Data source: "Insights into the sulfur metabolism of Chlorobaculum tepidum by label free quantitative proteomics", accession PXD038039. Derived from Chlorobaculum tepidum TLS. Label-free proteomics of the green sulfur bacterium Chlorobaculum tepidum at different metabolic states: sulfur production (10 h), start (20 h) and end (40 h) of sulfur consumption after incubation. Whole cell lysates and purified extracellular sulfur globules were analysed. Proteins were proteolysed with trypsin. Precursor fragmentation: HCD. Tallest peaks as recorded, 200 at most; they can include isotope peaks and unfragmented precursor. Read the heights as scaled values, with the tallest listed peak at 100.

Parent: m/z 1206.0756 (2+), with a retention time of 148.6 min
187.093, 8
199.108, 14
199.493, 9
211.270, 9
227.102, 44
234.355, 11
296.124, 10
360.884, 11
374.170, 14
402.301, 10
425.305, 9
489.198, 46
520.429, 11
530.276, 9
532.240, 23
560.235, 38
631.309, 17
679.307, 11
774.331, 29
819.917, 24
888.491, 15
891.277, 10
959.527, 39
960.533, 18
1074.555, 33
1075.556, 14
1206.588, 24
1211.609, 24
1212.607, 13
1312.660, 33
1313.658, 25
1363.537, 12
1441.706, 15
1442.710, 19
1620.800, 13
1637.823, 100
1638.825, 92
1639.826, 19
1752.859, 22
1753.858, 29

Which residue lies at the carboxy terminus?
Arginine, R.

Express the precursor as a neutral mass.
2410.137 Da, the result of (m/z minus 1.00728) times 2.

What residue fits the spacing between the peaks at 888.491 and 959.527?
Difference 71.036, in line with alanine (A) (residue mass 71.037).

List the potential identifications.
* PEFDAVDPVETHDASTNALINR | very strong

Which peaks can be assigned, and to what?
  199.108 a2
  227.102 b2
  374.170 b3
  489.198 b4
  532.240 a5
  560.235 b5
  679.307 internal-PVETHD
  774.331 b7
  888.491 y8
  959.527 y9
  960.533 y9 iso1
  1074.555 y10
  1075.556 y10 iso1
  1211.609 y11
  1212.607 y11 iso1
  1312.660 y12
  1313.658 y12 iso1
  1441.706 y13
  1442.710 y13 iso1
  1620.800 y15-NH3
  1637.823 y15
  1638.825 y15 iso1
  1639.826 y15 iso2
  1752.859 y16
  1753.858 y16 iso1

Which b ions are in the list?
b2, b3, b4, b5 and b7.

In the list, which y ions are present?
y8, y9, y10, y11, y12, y13, y15 and y16.